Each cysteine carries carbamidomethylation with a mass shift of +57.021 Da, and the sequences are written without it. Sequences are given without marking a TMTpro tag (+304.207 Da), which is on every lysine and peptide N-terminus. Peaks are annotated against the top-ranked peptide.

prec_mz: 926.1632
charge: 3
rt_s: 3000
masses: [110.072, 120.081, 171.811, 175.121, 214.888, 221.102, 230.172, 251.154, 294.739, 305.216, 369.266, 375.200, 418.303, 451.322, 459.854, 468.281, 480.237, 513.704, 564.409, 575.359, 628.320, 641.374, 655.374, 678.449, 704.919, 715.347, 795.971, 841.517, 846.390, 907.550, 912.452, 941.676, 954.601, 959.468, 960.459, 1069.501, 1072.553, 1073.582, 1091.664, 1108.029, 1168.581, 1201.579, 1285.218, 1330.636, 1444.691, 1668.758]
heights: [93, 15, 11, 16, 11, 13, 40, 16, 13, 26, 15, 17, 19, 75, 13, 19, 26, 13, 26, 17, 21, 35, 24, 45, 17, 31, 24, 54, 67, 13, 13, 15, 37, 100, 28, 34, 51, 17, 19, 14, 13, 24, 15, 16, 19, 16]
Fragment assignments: y1 = 451.322 | y2 = 564.409 | y3 = 678.449 | y4 = 841.517 | y5 = 954.601 | y6 = 1091.664 | b1 = 468.281 | b2 = 628.320 | b3 = 715.347 | b4 = 846.390 | b5 = 959.468 | b6 = 1072.553 | b7 = 1201.579 | b8 = 1330.636 | b10 = 1444.691 | internal HL = 251.154 | immonium H = 110.072 | cleaved tag = 305.216
Putative peptide: YCSMLIEEGGLQHLYNIK (confidence 0.99)
Modified residues: only the fixed ones | Calculated monoisotopic mass: 2775.4585 Da | Source protein: Protein zyg-11 homolog B (Zyg11b, Q3UFS0) | Organism: Mus musculus | Precursor neutral mass: 2775.468 Da | Residues the ladder does not order: L11-Q12

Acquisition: The sample analysed here came from Mus musculus. Sample details: material: medial prefrontal cortex. Cleavage enzyme: trypsin. Data were collected on Orbitrap Fusion Lumos.